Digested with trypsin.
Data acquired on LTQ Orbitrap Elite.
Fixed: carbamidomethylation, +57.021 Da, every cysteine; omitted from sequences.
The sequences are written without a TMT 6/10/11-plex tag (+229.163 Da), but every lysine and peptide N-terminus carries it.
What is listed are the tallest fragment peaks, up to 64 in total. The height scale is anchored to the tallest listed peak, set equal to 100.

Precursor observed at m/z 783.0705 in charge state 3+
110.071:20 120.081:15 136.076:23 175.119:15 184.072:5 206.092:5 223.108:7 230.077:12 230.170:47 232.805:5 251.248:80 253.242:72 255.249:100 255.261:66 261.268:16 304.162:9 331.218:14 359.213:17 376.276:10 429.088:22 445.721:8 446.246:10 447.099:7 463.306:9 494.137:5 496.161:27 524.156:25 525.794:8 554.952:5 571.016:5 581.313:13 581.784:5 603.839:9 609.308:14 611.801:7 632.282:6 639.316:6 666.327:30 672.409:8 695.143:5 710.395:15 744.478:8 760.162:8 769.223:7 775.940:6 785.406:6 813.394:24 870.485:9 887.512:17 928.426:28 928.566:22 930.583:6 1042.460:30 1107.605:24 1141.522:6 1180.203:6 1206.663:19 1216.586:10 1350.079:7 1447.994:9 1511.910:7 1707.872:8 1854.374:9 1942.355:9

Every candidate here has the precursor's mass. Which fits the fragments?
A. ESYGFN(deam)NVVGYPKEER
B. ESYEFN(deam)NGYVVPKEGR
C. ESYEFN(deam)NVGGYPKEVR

Answer: A
Matches (b and y ions) = 16 for A, 4 for B and 4 for C.

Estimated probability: 99%
Fragment annotation: tag ion 230.170; b7 1042.460; b4 666.327; b6 928.426; b5 813.394; y7 1107.605; imm Y 136.076; y8 1206.663; y5 887.512; b1 359.213; imm F 120.081; y1 175.119; y10++ 710.395; b3 609.308; a1 331.218; a3 581.313; b2 446.246; y5-NH3 870.485; y2 304.162; y8++ 603.839; y6++ 525.794; b8 1141.522; a5 785.406